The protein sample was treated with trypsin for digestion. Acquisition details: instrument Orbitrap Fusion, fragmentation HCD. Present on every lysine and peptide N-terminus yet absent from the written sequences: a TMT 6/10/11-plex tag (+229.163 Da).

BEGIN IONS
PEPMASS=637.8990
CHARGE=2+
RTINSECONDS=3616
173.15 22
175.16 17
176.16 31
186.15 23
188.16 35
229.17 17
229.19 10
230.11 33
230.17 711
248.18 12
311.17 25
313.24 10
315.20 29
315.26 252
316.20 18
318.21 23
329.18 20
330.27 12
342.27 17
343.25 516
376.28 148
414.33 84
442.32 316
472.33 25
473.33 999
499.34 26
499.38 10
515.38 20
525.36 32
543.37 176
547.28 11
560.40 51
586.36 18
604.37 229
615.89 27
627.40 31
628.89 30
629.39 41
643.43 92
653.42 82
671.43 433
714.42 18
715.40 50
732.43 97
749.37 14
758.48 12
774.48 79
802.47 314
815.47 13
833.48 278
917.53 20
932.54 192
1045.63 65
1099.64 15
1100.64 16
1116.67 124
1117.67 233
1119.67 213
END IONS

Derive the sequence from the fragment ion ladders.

A precursor at m/z 637.8990 with charge 2+ means a neutral mass of 1273.783 Da.

The y series is read from the C-terminus and starts from water plus a proton (19.018):
y1 376.28: +357.26 = K(+229.16)
y2 473.33: +97.05 = P
y3 604.37: +131.04 = M
y4 732.43: +128.06 = Q
y5 833.48: +101.05 = T
y6 932.54: +99.06 = V
From: last y ion; to: whole peptide (MH+); difference: 342.25 = L/I with the terminal +229.16

Take a proton (1.007) as the start and read the b series from the N-terminus:
b1 343.25: +342.24 = L/I with the terminal +229.16
b2 442.32: +99.07 = V
b3 543.37: +101.05 = T
b4 671.43: +128.06 = Q
b5 802.47: +131.04 = M
(MH+ - H2O) less the final b ion: 454.31 = perhaps K(+229.16) + P (order unknown)

The peptide that matches is LVTQMPK, with a calculated mass of 1273.783 Da. These steps cannot tell L from I.

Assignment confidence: 99%
Fragment matches: 230.11 is int. TQ, 230.17 is whole tag, 311.17 is int. VTQ-H2O, 315.26 is a1, 329.18 is int. VTQ, 343.25 is b1, 376.28 is y1, 414.33 is a2, 442.32 is b2, 473.33 is y2, 515.38 is a3, 525.36 is b3-H2O, 543.37 is b3, 586.36 is y3-H2O, 604.37 is y3, 628.89 is precursor-H2O++, 629.39 is precursor-NH3++, 643.43 is a4, 653.42 is b4-H2O, 671.43 is b4, 714.42 is y4-H2O, 715.40 is y4-NH3, 732.43 is y4, 774.48 is a5, 802.47 is b5, 815.47 is y5-H2O, 833.48 is y5, 932.54 is y6